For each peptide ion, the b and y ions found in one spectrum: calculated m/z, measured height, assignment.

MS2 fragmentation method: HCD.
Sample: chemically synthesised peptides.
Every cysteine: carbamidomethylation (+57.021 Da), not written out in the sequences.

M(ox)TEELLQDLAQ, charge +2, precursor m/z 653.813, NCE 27
> 147.076 100 = y1+
> 218.114 63 = y2+
> 249.090 6 = b2+
> 331.198 4 = y3+
> 378.133 4 = b3+
> 446.225 6 = y4+
> 507.176 14 = b4+
> 574.283 9 = y5+
> 620.260 24 = b5+
> 687.367 6 = y6+
> 733.344 24 = b6+
> 861.402 11 = b7+
> 976.429 56 = b8+
> 1089.513 14 = b9+
> 1160.550 9 = b10+

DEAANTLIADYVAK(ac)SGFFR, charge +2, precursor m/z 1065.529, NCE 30
> 175.119 24 = y1+
> 245.077 28 = b2+
> 316.114 42 = b3+
> 322.187 7 = y2+
> 387.151 7 = b4+
> 526.277 10 = y4+
> 602.242 20 = b6+
> 613.309 45 = y5+
> 715.326 10 = b7+
> 783.415 35 = y6+
> 854.452 51 = y7+
> 953.520 28 = y8+
> 1116.584 31 = y9+
> 1231.611 50 = y10+
> 1302.648 100 = y11+
> 1415.732 65 = y12+
> 1528.816 17 = y13+
> 1629.864 8 = y14+

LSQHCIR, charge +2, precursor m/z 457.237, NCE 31
> 175.119 22 = y1+
> 201.123 10 = b2+
> 288.203 10 = y2+
> 293.150 39 = y4++
> 357.179 12 = y5++
> 400.695 84 = y6++
> 448.234 72 = y3+
> 585.293 100 = y4+
> 713.351 36 = y5+
> 800.383 43 = y6+

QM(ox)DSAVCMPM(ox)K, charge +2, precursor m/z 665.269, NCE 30
> 147.113 22 = y1+
> 276.101 10 = b2+
> 294.148 9 = y2+
> 391.201 100 = y3+
> 522.241 17 = y4+
> 549.197 2 = b5+
> 648.266 3 = b6+
> 682.272 52 = y5+
> 781.341 44 = y6+
> 852.378 22 = y7+
> 939.410 17 = y8+
> 1054.437 33 = y9+
> 1201.472 2 = y10+

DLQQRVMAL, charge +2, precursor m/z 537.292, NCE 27
> 132.102 68 = y1+
> 203.139 65 = y2+
> 229.118 25 = b2+
> 321.172 12 = b5++
> 334.180 9 = y3+
> 370.706 11 = b6++
> 423.237 17 = y7++
> 436.226 10 = b7++
> 471.745 16 = b8++
> 589.349 17 = y5+
> 641.337 26 = b5+
> 717.408 57 = y6+
> 740.405 63 = b6+
> 845.466 76 = y7+
> 871.445 100 = b7+
> 942.483 59 = b8+

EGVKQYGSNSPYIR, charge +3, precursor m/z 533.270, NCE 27
> 175.119 8 = y1+
> 187.071 3 = b2+
> 274.663 39 = y4++
> 286.140 1 = b3+
> 288.203 6 = y2+
> 318.179 11 = y5++
> 375.201 2 = y6++
> 451.266 19 = y3+
> 482.230 2 = b9++
> 525.746 9 = b10++
> 542.293 3 = b5+
> 548.319 100 = y4+
> 635.351 24 = y5+
> 656.836 4 = y11++
> 705.357 2 = b6+
> 706.370 2 = y12++
> 734.881 1 = y13++
> 749.394 11 = y6+
> 762.378 3 = b7+
> 836.426 4 = y7+
> 849.410 3 = b8+
> 893.448 2 = y8+
> 963.453 2 = b9+
> 1050.485 1 = b10+

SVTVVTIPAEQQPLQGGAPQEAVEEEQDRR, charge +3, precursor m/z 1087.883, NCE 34
> 175.119 12 = y1+
> 187.108 11 = b2+
> 288.155 20 = b3+
> 331.220 25 = y2+
> 387.224 13 = b4+
> 481.220 1 = y7++
> 486.292 4 = b5+
> 574.306 2 = y4+
> 587.340 3 = b6+
> 703.348 3 = y5+
> 743.350 4 = y12++
> 807.379 1 = y14++
> 832.391 3 = y6+
> 835.890 4 = y15++
> 899.919 1 = y16++
> 1004.988 17 = y18++
> 1060.502 5 = y8+
> 1069.017 2 = y19++
> 1131.539 3 = y9+
> 1133.046 6 = y20++
> 1197.568 3 = y21++
> 1233.086 3 = y22++
> 1260.582 2 = y10+
> 1281.613 100 = y23++
> 1338.155 10 = y24++
> 1388.678 23 = y25++
> 1438.213 11 = y26++
> 1485.693 1 = y12+
> 1487.747 3 = y27++
> 1538.271 2 = y28++

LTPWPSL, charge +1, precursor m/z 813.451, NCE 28
> 219.134 2 = y2+
> 312.192 4 = b3+
> 316.187 100 = y3+
> 498.271 7 = b4+
> 502.266 7 = y4+
> 595.324 2 = b5+
> 599.319 40 = y5+
> 682.356 3 = b6+
> 700.366 4 = y6+

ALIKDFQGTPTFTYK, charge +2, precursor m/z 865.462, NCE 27
> 147.113 15 = y1+
> 185.128 37 = b2+
> 298.213 22 = b3+
> 310.176 27 = y2+
> 411.224 26 = y3+
> 426.307 6 = b4+
> 541.334 41 = b5+
> 558.292 14 = y4+
> 659.340 5 = y5+
> 688.403 23 = b6+
> 710.877 5 = b13++
> 716.859 100 = y12++
> 756.393 80 = y6+
> 773.401 81 = y13++
> 816.461 31 = b7+
> 829.943 10 = y14++
> 857.440 30 = y7+
> 873.483 7 = b8+
> 914.462 69 = y8+
> 974.531 33 = b9+
> 1042.520 32 = y9+
> 1172.631 6 = b11+
> 1189.589 45 = y10+
> 1304.616 86 = y11+
> 1319.699 8 = b12+
> 1420.747 7 = b13+
> 1432.711 28 = y12+
> 1583.810 2 = b14+

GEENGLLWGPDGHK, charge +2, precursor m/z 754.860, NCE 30
> 147.113 7 = y1+
> 187.071 22 = b2+
> 284.172 5 = y2+
> 316.114 6 = b3+
> 341.193 18 = y3+
> 430.157 4 = b4+
> 487.178 6 = b5+
> 540.285 3 = y10++
> 553.273 21 = y5+
> 597.307 8 = y11++
> 610.294 100 = y6+
> 661.828 7 = y12++
> 713.346 8 = b7+
> 726.349 3 = y13++
> 796.374 90 = y7+
> 899.426 5 = b8+
> 909.458 66 = y8+
> 1022.542 12 = y9+
> 1079.563 19 = y10+
> 1193.606 11 = y11+
> 1322.649 4 = y12+

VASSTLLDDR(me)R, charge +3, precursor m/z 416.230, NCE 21
> 171.113 11 = b2+
> 230.635 2 = y3++
> 345.236 3 = y2+
> 451.756 2 = y7++
> 495.272 6 = y8++
> 538.788 100 = y9++
> 574.307 58 = y10++

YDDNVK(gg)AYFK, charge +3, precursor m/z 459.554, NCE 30
> 147.113 40 = y1+
> 279.098 23 = b2+
> 294.181 59 = y2+
> 385.713 6 = y5++
> 394.124 15 = b3+
> 435.248 11 = y6++
> 457.245 38 = y3+
> 492.269 3 = y7++
> 508.167 25 = b4+
> 528.282 100 = y4+
> 607.236 20 = b5+
> 770.420 42 = y5+
> 869.488 11 = y6+
> 920.411 1 = b7+
> 983.531 3 = y7+